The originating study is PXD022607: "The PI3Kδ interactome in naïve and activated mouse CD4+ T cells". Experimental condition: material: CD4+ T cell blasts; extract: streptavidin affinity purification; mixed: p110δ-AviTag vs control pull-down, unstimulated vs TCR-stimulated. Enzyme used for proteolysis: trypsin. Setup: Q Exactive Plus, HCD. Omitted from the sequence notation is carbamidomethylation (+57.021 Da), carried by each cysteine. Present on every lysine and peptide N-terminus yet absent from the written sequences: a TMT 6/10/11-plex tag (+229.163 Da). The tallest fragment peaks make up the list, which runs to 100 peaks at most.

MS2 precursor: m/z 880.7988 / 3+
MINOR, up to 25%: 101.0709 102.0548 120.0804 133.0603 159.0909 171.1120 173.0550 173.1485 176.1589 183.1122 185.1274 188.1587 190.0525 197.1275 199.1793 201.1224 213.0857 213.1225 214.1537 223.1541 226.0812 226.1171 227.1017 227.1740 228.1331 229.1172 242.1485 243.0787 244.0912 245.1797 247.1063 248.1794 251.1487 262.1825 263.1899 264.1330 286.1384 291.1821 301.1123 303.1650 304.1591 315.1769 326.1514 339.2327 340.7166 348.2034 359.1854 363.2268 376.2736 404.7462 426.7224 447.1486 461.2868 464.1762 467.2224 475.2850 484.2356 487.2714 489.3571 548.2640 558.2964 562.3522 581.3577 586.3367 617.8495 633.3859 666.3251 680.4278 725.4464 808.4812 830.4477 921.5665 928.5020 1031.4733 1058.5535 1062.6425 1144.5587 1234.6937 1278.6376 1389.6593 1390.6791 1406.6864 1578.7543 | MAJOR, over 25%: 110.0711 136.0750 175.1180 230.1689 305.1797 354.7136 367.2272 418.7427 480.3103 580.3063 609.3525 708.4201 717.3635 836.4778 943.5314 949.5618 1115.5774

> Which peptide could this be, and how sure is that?
HIEVQILGDQYGN(deam)ILHLYER
Estimated probability: 99%
Other candidates: n/a

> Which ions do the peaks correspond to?
| m/z | ion |
|---|---|
| 418.7427 | b5^2 |
| 836.4778 | b5 |
| 230.1689 | cleaved tag |
| 609.3525 | b3 |
| 110.0711 | imm. H |
| 708.4201 | b4 |
| 367.2272 | b1 |
| 175.1180 | y1 |
| 136.0750 | imm. Y |
| 305.1797 | b3^2 |
| 480.3103 | b2 |
| 354.7136 | b4^2 |
| 1115.5774 | y9 |
| 943.5314 | y7 |
| 717.3635 | y5 |
| 949.5618 | b6 |
| 580.3063 | y4 |
| 101.0709 | imm. Q |
| 467.2224 | y3 |
| 251.1487 | int(LH) |
| 830.4477 | y6 |
| 475.2850 | b6^2 |
| 1578.7543 | y13 |
| 1278.6376 | y10 |
| 359.1854 | y5^2 |
| 223.1541 | int(LH-28) |
| 244.0912 | int(DQ) |
| 228.1331 | int(VQ) |
| 286.1384 | int(LGD) |
| 1062.6425 | b7 |
| 1058.5535 | y8 |
| 102.0548 | imm. E |
| 680.4278 | a4 |
| 339.2327 | a1 |
| 304.1591 | y2 |
| 199.1793 | int(IL-28) |
| 301.1123 | int(GDQ) |
| 229.1172 | int(EV) |
| 1234.6937 | b9 |
| 173.0550 | int(GD) |
| 201.1224 | int(EV-28) |
| 214.1537 | int(QI-28) |
| 808.4812 | a5 |
| 1389.6593 | y11-17 |
| 581.3577 | a3 |
| 1406.6864 | y11 |
| 171.1120 | int(LG) |
| 558.2964 | y9^2 |
| 921.5665 | a6 |
| 227.1740 | int(IL) |
| 242.1485 | int(QI) |
| 464.1762 | int(GDQY) |
| 617.8495 | b9^2 |